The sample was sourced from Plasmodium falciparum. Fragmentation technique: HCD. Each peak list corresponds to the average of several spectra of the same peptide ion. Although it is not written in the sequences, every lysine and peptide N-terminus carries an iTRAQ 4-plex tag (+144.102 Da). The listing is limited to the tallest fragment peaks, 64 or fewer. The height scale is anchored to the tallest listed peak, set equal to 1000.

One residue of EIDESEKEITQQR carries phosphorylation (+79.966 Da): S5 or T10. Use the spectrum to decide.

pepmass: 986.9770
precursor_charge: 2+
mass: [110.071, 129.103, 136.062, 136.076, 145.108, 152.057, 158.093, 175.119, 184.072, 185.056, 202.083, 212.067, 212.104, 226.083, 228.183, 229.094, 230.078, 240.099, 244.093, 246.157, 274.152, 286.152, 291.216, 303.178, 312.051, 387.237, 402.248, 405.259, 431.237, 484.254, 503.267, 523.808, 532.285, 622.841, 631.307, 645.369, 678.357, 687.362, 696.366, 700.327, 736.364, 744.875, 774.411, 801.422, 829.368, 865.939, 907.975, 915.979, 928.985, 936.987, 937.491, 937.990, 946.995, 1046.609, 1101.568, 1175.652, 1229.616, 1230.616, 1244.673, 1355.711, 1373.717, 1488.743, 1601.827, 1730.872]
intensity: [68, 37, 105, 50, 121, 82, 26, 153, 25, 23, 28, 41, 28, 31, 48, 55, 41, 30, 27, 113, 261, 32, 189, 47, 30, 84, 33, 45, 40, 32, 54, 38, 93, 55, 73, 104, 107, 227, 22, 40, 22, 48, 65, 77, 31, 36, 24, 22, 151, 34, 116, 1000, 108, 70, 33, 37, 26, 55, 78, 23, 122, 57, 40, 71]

Site assignment: S5 (EIDES[Phospho]EKEITQQR). For y4 at 532.285, y5 at 645.369 and y7 at 1046.609, S5 gives a match and placement on T10 gives none.

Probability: 99%
Annotated peaks: {"937.99": "p-H3PO4++", "274.15": "b1", "687.36": "y10-H3PO4++", "175.12": "y1", "1373.72": "y10-H3PO4", "145.11": "tag ion", "246.16": "a1", "645.37": "y5", "532.29": "y4", "387.24": "b2", "1244.67": "y9-H3PO4", "801.42": "y12-H3PO4++", "631.31": "b4", "1046.61": "y7", "774.41": "y6", "1488.74": "y11-H3PO4", "1230.62": "b8-H3PO4", "622.84": "y9-H3PO4++", "744.88": "y11-H3PO4++", "303.18": "y2", "700.33": "b5-H3PO4", "1601.83": "y12-H3PO4", "431.24": "y3", "523.81": "y7++", "1175.65": "y8", "1101.57": "b7-H3PO4", "402.25": "int(EK)", "286.15": "y2-NH3", "484.25": "b3-H2O", "829.37": "b6-H3PO4", "158.09": "y1-NH3"}